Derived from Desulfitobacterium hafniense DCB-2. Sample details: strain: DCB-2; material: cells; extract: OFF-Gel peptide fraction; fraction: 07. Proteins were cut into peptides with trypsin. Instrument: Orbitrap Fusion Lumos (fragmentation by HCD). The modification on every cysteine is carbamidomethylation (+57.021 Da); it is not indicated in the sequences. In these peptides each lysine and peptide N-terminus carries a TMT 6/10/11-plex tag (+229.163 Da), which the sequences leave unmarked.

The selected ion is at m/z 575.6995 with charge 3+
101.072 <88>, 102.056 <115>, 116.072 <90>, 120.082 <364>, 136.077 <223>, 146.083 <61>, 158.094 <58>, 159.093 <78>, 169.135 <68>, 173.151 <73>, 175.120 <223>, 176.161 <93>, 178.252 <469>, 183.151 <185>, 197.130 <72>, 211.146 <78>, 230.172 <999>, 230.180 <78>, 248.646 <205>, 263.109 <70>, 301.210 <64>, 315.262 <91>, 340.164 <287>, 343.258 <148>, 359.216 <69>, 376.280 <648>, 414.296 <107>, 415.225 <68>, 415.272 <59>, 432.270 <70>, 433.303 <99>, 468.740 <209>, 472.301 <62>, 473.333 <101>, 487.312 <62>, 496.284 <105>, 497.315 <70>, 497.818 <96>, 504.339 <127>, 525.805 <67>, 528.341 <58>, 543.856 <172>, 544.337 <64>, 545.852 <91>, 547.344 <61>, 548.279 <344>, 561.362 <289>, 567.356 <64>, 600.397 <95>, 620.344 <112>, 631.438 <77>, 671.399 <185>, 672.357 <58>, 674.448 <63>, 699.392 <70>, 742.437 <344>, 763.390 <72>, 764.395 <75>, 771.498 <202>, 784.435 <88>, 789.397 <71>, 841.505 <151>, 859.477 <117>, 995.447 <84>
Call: AALEGAVLPIGGAK
Estimated probability: 98%
Molecular formula: C73[13C]8H139N17[15N]2O21
Calculated mass: 1724.0602 Da
Species: Desulfitobacterium hafniense
Neutral mass: 1724.077 Da
Order not shown by the fragments: A2-G5, G12-A13
What each peak is:
101.072 <88> [?], 102.056 <115> [Imm-E], 116.072 <90> [?], 120.082 <364> [?], 136.077 <223> [?], 146.083 <61> [?], 158.094 <58> [?], 159.093 <78> [?], 169.135 <68> [?], 173.151 <73> [?], 175.120 <223> [?], 176.161 <93> [?], 178.252 <469> [?], 183.151 <185> [?], 197.130 <72> [?], 211.146 <78> [?], 230.172 <999> [whole tag], 230.180 <78> [?], 248.646 <205> [?], 263.109 <70> [?], 301.210 <64> [b1], 315.262 <91> [?], 340.164 <287> [?], 343.258 <148> [?], 359.216 <69> [?], 376.280 <648> [y1], 414.296 <107> [?], 415.225 <68> [?], 415.272 <59> [?], 432.270 <70> [?], 433.303 <99> [?], 468.740 <209> [?], 472.301 <62> [?], 473.333 <101> [?], 487.312 <62> [y3-NH3], 496.284 <105> [?], 497.315 <70> [?], 497.818 <96> [?], 504.339 <127> [y3], 525.805 <67> [?], 528.341 <58> [?], 543.856 <172> [?], 544.337 <64> [y4-NH3], 545.852 <91> [?], 547.344 <61> [?], 548.279 <344> [?], 561.362 <289> [y4], 567.356 <64> [?], 600.397 <95> [?], 620.344 <112> [?], 631.438 <77> [?], 671.399 <185> [b5], 672.357 <58> [?], 674.448 <63> [y5], 699.392 <70> [?], 742.437 <344> [b6], 763.390 <72> [?], 764.395 <75> [?], 771.498 <202> [y6], 784.435 <88> [?], 789.397 <71> [?], 841.505 <151> [b7], 859.477 <117> [?], 995.447 <84> [?]